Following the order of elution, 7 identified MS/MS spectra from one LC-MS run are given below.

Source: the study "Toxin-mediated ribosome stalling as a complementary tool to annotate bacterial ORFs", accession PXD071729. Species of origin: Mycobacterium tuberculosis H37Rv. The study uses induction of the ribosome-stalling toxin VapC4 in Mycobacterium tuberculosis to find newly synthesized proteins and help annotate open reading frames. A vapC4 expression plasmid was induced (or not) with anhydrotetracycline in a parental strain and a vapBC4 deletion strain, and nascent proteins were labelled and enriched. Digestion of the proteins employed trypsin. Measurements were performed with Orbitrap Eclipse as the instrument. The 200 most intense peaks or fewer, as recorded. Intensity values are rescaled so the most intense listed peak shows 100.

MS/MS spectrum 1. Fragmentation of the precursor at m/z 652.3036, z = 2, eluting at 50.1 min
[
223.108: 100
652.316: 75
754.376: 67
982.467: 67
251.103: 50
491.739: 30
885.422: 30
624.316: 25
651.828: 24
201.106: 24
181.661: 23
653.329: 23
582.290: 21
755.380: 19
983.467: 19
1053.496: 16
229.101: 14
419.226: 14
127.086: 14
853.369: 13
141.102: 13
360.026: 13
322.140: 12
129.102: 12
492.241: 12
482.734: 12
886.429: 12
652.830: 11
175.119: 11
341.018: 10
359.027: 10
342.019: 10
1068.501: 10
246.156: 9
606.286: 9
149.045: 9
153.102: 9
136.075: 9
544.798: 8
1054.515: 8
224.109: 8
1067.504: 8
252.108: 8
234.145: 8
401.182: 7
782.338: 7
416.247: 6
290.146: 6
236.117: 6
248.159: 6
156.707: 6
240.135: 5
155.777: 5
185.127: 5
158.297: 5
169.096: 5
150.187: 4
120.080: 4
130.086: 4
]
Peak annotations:
  234.145 y2 +SK
  419.226 y4 +GQ
  582.290 y5 +Y
  754.376 y7 +TA
  885.422 y8 +M
  982.467 y9 +P
  491.739 y9++
  251.103 b2 +SY
  322.140 b3 +A
  129.102 y1-H2O
  130.086 y1-NH3
  482.734 y9-H2O++
  401.182 b4-H2O
  223.108 a2
  141.102 int(AP-CO)
  169.096 int(AP)
  201.106 int(PM-CO)
  229.101 int(PM)
  136.075 Y immonium
  224.109 a2 13C
  252.108 b2 13C
  492.241 y9++ 13C
  755.380 y7 13C
  886.429 y8 13C
  983.467 y9 13C
Candidates, best first:
- SYAPMTAYGQSK (confidence 99%)
Elemental formula: C57H86N14O19S
Precursor error: +0.9 ppm
Protein: Possible oxidoreductase (Rv2263, O53537)

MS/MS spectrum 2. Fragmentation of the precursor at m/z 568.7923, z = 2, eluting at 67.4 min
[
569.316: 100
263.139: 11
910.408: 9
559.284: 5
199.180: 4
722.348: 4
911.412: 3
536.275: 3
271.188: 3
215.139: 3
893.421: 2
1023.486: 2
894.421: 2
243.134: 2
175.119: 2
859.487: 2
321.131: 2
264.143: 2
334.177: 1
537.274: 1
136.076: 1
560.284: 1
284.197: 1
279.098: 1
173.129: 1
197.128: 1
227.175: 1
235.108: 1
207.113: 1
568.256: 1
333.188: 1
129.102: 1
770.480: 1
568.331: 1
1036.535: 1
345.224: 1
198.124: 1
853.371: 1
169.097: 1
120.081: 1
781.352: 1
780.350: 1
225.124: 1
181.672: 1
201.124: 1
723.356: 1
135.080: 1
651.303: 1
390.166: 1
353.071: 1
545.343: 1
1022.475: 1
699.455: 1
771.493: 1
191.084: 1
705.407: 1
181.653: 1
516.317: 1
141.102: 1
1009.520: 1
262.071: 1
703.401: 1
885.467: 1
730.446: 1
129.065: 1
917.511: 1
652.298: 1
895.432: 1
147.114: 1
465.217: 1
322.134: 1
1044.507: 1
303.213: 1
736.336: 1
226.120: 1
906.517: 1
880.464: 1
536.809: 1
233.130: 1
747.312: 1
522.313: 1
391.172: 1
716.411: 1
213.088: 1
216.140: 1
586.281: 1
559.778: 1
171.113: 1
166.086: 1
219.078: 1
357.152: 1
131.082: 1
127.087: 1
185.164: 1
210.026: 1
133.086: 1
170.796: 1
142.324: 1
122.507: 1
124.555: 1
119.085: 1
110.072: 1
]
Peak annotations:
  175.119 y1 +R
  333.188 y3 +GT
  559.284 y5 +PE
  722.348 y6 +Y
  910.408 y8 +GM
  1023.486 y9 +L
  227.175 b2 +LL
  284.197 b3 +G
  199.180 a2
  390.166 int(YPE)
  465.217 int(LGMY)
  136.076 Y immonium
  560.284 y5 13C
  723.356 y6 13C
  911.412 y8 13C
Candidates, best first:
- LLGMYPEGTR (confidence 99%)
Elemental formula: C50H81N13O15S
Precursor error: +0.4 ppm
Protein: 1-acylglycerol-3-phosphate O-acyltransferase (Rv2182c, O53516)

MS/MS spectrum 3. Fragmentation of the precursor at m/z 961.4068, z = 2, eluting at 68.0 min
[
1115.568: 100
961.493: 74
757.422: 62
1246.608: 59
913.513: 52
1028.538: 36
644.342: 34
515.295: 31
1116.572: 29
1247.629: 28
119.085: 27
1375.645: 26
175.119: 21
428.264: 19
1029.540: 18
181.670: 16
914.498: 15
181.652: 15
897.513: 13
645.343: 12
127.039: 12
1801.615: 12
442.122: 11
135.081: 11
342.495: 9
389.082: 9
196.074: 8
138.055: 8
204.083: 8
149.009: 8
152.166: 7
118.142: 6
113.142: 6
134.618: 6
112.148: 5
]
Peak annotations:
  175.119 y1 +R
  428.264 y4 +GPV
  515.295 y5 +S
  644.342 y6 +E
  757.422 y7 +L
  913.513 y9 +GV
  1028.538 y10 +D
  1115.568 y11 +S
  1246.608 y12 +M
  1375.645 y13 +E
  442.122 b5-H2O
  645.343 y6 13C
  1029.540 y10 13C
  1116.572 y11 13C
Candidates, best first:
- GGDDDSEMSDGVLESGPVR (confidence 99%)
Elemental formula: C75H120N22O35S
Precursor error: -0.9 ppm
Protein: Sensory transduction protein RegX3 (regX3, P9WGL9)

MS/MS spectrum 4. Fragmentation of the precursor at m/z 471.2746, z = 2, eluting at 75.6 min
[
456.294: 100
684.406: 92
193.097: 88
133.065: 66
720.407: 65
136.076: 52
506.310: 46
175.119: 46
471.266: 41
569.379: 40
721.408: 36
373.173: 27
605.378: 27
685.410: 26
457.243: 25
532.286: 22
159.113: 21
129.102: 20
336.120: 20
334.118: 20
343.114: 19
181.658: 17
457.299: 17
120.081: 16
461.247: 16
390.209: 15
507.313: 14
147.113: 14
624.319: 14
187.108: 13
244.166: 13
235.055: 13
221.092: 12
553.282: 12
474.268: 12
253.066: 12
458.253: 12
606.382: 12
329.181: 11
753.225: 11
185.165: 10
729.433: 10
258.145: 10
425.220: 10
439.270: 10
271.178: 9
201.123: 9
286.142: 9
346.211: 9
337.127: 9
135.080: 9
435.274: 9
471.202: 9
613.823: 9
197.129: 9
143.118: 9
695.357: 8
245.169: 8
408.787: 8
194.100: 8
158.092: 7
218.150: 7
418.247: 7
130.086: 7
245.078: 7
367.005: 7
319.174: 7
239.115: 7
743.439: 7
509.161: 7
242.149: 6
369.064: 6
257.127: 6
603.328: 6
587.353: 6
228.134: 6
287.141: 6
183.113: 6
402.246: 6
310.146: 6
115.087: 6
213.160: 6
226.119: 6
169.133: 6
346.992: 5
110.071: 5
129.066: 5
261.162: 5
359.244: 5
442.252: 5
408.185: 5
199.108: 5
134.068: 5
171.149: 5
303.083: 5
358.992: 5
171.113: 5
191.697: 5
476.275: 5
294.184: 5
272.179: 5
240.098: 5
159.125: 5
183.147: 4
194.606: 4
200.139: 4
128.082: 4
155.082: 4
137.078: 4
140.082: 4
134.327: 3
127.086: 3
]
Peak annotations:
  175.119 y1 +R
  359.244 y3 +LA
  456.294 y4 +P
  569.379 y5 +I
  684.406 y6 +D
  258.145 b3 +SGI
  373.173 b4 +D
  158.092 y1-NH3
  439.270 y4-NH3
  286.142 int(GID)
  457.299 y4 13C
  685.410 y6 13C
Candidates, best first:
- SGIDIPLAR (confidence 99%)
Elemental formula: C41H72N12O13
Precursor error: +0.5 ppm
Protein: Probable conserved transmembrane protein (Rv3278c, P96883)
Another precursor seems to contribute: GYDVAFIR, charge 2, m/z 470.75; its peaks: b2 221.092, b3 336.120, y3 435.274, y4 506.310, y5 605.378, y6 720.407

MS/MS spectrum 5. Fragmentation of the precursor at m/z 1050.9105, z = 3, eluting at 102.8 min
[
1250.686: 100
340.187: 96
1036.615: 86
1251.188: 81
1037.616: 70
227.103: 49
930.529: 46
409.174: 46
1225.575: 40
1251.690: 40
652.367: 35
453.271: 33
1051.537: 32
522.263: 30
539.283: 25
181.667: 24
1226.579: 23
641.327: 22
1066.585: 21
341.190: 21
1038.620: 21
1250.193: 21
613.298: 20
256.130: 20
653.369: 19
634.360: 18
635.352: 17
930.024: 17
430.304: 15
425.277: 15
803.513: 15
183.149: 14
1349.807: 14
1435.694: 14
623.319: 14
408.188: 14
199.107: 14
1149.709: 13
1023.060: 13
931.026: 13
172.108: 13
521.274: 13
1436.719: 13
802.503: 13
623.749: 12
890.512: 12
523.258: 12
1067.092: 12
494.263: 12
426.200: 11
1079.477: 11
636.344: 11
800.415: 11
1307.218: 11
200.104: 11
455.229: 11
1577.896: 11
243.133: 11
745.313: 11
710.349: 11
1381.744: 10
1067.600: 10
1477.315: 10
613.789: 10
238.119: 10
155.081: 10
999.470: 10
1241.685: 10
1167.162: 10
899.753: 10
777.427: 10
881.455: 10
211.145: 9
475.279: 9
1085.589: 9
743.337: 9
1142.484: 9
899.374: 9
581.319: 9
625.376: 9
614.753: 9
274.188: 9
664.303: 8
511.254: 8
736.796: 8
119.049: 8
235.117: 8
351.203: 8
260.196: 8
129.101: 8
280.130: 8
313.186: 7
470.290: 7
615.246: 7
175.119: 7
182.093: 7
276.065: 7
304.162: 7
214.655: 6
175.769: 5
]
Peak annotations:
  260.196 y2 +LK
  430.304 y4 +VA
  802.503 y8
  470.290 y9++ +H
  1036.615 y10 +P
  1149.709 y11 +L
  1577.896 y16
  930.024 y19++ +PLA
  1250.193 y27++
  200.104 b2 +QA
  426.200 b4 +PE
  539.283 b5 +L
  652.367 b6 +L
  129.101 y1-H2O
  1241.685 y27-NH3++
  182.093 b2-H2O
  280.130 b3-NH3
  408.188 b4-H2O
  409.174 b4-NH3
  521.274 b5-H2O
  522.263 b5-NH3
  634.360 b6-H2O
  635.352 b6-NH3
  172.108 a2
  238.119 int(PAS-H2O)
  256.130 int(PAS)
  313.186 int(AQL)
  340.187 int(PEL)
  453.271 int(PELL)
  511.254 int(PLAGGD)
  341.190 int(PEL) 13C
  653.369 b6 13C
  1037.616 y10 13C
  1038.620 y10 13C2
Candidates, best first:
- QAPELLPASISGGAPLAGGDAQLPHGTTIVALK (confidence 90%)
Elemental formula: C140H232N38O44
Precursor error: +0.4 ppm
Protein: Proteasome subunit beta (prcB, P9WHT9)

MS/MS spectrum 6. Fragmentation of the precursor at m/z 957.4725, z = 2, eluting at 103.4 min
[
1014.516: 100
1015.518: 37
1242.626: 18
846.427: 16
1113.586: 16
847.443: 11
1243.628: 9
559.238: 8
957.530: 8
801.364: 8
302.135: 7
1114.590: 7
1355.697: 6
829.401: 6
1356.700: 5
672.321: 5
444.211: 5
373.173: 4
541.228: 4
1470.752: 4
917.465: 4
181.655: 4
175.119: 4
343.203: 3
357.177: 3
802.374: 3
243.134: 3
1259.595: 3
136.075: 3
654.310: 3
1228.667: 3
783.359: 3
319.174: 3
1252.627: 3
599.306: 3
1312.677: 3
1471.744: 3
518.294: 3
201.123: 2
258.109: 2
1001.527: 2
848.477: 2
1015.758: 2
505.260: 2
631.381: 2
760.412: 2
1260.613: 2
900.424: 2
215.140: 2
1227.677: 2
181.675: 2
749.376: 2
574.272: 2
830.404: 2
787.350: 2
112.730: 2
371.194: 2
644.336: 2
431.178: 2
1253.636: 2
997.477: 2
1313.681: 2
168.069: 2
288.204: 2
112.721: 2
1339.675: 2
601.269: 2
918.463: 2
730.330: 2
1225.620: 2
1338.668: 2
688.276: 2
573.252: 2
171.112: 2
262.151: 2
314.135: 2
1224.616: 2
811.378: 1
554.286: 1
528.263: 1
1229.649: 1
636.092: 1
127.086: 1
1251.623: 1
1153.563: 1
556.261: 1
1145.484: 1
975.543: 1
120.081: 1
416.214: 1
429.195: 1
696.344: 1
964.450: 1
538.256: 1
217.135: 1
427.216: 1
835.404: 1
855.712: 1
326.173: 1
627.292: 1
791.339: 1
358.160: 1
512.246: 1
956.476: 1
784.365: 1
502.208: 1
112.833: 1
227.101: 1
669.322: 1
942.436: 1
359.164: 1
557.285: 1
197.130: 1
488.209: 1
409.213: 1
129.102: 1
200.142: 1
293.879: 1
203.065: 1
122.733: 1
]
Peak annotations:
  175.119 y1 +R
  262.151 y2 +S
  319.174 y3 +G
  749.376 y6 +PFW
  846.427 y7 +P
  917.465 y8 +A
  1014.516 y9 +P
  1113.586 y10 +V
  1242.626 y11 +E
  1470.752 y13 +DI
  203.065 b2 +SD
  302.135 b3 +V
  373.173 b4 +A
  444.211 b5 +A
  559.238 b6 +D
  672.321 b7 +I
  801.364 b8 +E
  900.424 b9 +V
  997.477 b10 +P
  829.401 y7-NH3
  1224.616 y11-H2O
  847.443 y16-H2O++
  541.228 b6-H2O
  654.310 b7-H2O
  783.359 b8-H2O
  416.214 a5
  171.112 int(VA)
  197.130 int(VP)
  215.140 int(IE-CO)
  243.134 int(IE)
  258.109 int(AAD)
  326.173 int(EVP)
  357.177 int(DVAA)
  358.160 int(DIE)
  371.194 int(AADI)
  429.195 int(ADIE)
  528.263 int(PPFW)
  120.081 F immonium
  784.365 b8-H2O 13C
  802.374 b8 13C
  830.404 y7-NH3 13C
  918.463 y8 13C
  1015.518 y9 13C
  1114.590 y10 13C
  1225.620 y11-H2O 13C
  1243.628 y11 13C
  1471.744 y13 13C
Candidates, best first:
- SDVAADIEVPAPPFWGSR (confidence 99%)
Elemental formula: C87H128N22O27
Precursor error: -0.8 ppm
Protein: Methionine synthase (metH, O33259)

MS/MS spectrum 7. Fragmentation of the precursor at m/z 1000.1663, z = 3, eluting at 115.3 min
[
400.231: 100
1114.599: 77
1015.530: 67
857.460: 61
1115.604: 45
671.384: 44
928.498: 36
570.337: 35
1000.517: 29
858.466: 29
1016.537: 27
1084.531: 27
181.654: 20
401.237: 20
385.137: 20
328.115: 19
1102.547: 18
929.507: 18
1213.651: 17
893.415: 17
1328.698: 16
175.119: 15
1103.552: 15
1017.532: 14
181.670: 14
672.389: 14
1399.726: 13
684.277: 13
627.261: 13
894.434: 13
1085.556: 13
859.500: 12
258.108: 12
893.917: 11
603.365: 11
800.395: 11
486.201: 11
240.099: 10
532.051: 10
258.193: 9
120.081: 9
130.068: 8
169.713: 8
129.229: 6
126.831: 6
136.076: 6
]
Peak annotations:
  175.119 y1 +R
  400.231 y4 +PAG
  570.337 y6 +GI
  671.384 y7 +T
  857.460 y8 +W
  928.498 y9 +A
  1015.530 y10 +S
  1114.599 y11 +V
  1328.698 y13 +DV
  1399.726 y14 +A
  258.108 b2 +EQ
  1102.547 b9
  893.415 b16++
  240.099 b2-H2O
  486.201 b4-H2O
  1084.531 b9-H2O
  328.115 int(PDD)
  385.137 int(GPDD)
  627.261 int(PDDIAD)
  401.237 y4 13C
  672.389 y7 13C
  858.466 y8 13C
  893.917 b16++ 13C
  929.507 y9 13C
  1016.537 y10 13C
  1017.532 y10 13C2
  1103.552 b9 13C
  1115.604 y11 13C
Candidates, best first:
- EQVM(ox)LKEEVGPDDIADVVSAWTGIPAGR (confidence 90%)
Elemental formula: C130H208N34O45S
Precursor error: +0.6 ppm
Protein: Chaperone protein ClpB (clpB, P9WPD1)